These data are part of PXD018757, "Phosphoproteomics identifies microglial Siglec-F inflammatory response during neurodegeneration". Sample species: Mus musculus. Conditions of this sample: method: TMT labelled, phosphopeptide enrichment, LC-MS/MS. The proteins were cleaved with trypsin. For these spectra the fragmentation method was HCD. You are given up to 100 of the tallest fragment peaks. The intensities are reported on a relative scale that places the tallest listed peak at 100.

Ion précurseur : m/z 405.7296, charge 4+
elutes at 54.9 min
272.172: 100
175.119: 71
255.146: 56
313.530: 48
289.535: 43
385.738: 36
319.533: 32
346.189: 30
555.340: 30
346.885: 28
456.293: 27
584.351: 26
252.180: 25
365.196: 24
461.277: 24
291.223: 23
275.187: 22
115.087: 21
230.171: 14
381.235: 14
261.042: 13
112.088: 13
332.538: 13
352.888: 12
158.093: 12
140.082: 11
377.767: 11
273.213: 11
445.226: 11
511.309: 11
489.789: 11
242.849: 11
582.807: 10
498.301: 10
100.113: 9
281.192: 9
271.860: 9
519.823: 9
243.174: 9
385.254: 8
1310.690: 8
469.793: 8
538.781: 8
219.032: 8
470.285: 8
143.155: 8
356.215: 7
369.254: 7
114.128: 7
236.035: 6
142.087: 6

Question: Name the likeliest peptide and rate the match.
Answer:
1. [TMT6plex]-VRLRS[Phospho]DGAAIPR 99%

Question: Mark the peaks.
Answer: y1 175.119, y2 272.172, y3 385.254, y4 456.293, y6 584.351, b2^2+ 243.174, b4^2+ 377.767, b4^3+ 252.180, b6^3+ 346.189, b7^3+ 365.196, b8^2+ 582.807, y1-NH3 158.093, y2-NH3 255.146, b4-NH3^2+ 369.254, b6-H3PO4^2+ 469.793, b7-H3PO4^2+ 498.301, b7-NH3^2+ 538.781, parent-H3PO4^4+ 381.235, immonium R-NH3 112.088, cleaved tag 230.171

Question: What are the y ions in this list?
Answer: y1, y2, y3, y4 and y6.

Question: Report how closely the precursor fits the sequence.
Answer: The calculated m/z comes out at 405.7291, for an error of +1.3 ppm.

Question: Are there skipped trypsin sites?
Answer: The count is 2, after R2 and R4.